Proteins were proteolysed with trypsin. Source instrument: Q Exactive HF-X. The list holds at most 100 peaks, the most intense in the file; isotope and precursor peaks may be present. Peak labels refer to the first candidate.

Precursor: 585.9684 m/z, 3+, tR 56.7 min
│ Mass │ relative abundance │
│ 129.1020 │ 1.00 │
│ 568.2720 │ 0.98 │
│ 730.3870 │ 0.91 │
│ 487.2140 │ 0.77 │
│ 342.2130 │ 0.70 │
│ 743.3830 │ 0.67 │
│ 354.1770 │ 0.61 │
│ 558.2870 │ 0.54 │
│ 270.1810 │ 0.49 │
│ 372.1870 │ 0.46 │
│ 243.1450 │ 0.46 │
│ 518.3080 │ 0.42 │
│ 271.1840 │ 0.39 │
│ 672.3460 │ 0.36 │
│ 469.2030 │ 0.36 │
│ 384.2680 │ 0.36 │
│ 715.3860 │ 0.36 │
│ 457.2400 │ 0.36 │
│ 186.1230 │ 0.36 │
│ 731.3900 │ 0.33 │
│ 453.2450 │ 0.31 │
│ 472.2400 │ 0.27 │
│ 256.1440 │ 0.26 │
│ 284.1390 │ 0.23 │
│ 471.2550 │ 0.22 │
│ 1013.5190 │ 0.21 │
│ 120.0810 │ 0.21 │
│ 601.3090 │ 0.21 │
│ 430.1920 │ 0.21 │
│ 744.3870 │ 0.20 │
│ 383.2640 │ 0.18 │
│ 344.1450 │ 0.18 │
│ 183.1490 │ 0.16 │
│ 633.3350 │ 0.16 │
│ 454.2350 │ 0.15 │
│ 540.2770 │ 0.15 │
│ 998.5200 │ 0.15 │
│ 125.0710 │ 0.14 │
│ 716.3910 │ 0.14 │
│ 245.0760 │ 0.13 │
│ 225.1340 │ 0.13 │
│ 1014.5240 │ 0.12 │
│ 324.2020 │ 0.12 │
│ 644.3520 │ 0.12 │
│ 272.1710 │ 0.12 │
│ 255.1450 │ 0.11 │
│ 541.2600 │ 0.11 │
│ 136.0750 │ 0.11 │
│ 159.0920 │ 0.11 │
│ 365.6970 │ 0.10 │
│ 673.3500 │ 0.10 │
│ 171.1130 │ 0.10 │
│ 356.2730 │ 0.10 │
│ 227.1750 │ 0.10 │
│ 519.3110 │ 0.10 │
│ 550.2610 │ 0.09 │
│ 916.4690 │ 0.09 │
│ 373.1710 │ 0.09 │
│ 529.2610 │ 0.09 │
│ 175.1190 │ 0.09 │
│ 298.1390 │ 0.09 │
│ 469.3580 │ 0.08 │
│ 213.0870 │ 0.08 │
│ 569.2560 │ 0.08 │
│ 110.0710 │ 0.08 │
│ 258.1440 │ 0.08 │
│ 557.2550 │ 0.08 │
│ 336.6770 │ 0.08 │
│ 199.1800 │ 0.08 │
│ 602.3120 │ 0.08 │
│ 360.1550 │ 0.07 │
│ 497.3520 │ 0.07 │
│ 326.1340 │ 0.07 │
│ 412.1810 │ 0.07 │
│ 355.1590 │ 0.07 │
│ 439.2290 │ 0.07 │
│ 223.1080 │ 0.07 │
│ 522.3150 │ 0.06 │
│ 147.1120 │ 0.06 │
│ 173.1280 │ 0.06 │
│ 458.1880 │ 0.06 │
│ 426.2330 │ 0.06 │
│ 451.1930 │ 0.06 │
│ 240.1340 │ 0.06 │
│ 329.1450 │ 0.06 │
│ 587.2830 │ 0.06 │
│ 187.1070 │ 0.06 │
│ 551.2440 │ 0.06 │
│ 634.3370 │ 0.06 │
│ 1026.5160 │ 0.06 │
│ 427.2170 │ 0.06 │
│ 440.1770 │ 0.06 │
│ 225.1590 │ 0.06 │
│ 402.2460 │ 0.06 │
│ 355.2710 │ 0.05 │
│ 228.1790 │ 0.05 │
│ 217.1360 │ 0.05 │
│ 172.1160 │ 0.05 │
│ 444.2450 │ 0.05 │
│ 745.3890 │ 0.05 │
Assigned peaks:
- y1+ +R, 175.12
- y2+ +P, 272.17
- y3++ +V, 186.12
- y4+ +F, 518.31
- y5+ +D, 633.34
- y6+ +P, 730.39
- y6++, 365.70
- y7+ +W, 916.47
- y8+ +P, 1013.52
- b5+, 601.31
- b6+ +A, 672.35
- b6++, 336.68
- b7+ +A, 743.38
- b9+ +PW, 1026.52
- y2-NH3+, 255.15
- a6+, 644.35
- a7+, 715.39
- a9+, 998.52
- int AAP, 240.13
- int APE, 298.14
- int PDF, 360.16
- immonium F, 120.08
- immonium W, 159.09
- y4+ isotope, 519.31
- b5+ isotope, 602.31
- y5+ isotope, 634.34
- b6+ isotope, 673.35
- a7+ isotope, 716.39
- y6+ isotope, 731.39
- b7+ isotope, 744.39
- b7+ 2nd isotope, 745.39
- y8+ isotope, 1014.52
Putative peptide: RAPEFAAPWPDFVPR
Estimated probability: 99%
PTMs: none
Monoisotopic mass: 1754.8893 Da
Intensity explained: 32%
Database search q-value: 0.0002
Measured neutral mass: 1754.883 Da
Order not fixed by the main ion series: R1-F5